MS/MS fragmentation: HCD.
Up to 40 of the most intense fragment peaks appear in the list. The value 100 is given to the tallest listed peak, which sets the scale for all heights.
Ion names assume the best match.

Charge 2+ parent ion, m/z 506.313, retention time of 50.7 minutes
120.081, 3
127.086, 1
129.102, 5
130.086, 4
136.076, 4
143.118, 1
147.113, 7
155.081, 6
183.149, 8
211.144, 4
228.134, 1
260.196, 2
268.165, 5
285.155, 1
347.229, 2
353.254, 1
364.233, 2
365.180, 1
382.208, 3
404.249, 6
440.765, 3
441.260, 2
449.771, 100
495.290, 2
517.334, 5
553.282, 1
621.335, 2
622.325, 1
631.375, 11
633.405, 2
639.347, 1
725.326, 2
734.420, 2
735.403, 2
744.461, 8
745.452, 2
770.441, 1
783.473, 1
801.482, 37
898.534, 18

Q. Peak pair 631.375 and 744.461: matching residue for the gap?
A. The separation is 113.086, consistent with leucine or isoleucine (L/I) at residue mass 113.084.

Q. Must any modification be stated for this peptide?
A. No reportable modification.

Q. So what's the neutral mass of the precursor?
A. Neutral mass: 1010.611 Da; formula: (m/z − 1.00728) × 2.

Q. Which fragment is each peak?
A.
127.086  int. PG-28
129.102  y(1)-18
130.086  y(1)-17
147.113  y(1)
155.081  int. PG
183.149  a(2)
211.144  b(2)
228.134  int. LN
260.196  y(2)
268.165  b(3)
285.155  int. GLN
347.229  y(3)
382.208  int. PGLN
404.249  y(4)
440.765  y(9)-18(2+)
441.260  y(9)-17(2+)
449.771  y(9)(2+)
495.290  b(5)
517.334  y(5)
631.375  y(6)
734.420  b(8)-18
735.403  b(8)-17
744.461  y(7)
783.473  y(8)-18
801.482  y(8)
898.534  y(9)

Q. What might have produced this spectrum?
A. LPGLNLGSLK, 99%

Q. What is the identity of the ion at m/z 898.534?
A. m/z: 898.534 | Ion: y(9) | Description: the last 9 residues (PGLNLGSLK), charge 1+

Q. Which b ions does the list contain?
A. b2, b3 and b5.

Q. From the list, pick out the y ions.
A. y1, y2, y3, y4, y5, y6, y7, y8 and y9.